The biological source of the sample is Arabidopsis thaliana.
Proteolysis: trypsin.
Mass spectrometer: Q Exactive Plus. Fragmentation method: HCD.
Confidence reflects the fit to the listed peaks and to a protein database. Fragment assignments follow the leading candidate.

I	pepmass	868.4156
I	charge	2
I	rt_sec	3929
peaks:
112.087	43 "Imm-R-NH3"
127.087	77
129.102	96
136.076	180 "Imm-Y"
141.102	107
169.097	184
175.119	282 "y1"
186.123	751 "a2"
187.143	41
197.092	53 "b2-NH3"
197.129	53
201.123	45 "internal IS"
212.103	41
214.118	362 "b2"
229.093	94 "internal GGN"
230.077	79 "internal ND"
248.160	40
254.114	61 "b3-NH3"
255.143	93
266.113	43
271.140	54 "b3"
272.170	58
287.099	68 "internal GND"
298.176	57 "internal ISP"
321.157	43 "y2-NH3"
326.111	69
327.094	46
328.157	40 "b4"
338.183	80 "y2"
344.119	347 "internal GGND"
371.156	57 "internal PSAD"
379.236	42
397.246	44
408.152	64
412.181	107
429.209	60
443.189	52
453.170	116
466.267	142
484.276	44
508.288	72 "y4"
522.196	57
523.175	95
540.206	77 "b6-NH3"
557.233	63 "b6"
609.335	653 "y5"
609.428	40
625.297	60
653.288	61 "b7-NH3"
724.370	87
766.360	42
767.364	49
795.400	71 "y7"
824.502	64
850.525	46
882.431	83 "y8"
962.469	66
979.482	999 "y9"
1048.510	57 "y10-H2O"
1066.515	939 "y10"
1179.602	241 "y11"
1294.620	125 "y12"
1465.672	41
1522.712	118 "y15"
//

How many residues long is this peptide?
Its length is 17 residues.

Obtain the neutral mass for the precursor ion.
1734.817 Da, obtained as 2 × (m/z − 1.00728).

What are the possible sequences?
NVGGNDISPSADTGLYR
Confidence in the match: very strong, 99%

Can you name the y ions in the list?
y1, y2, y4, y5, y7, y8, y9, y10, y11, y12 and y15.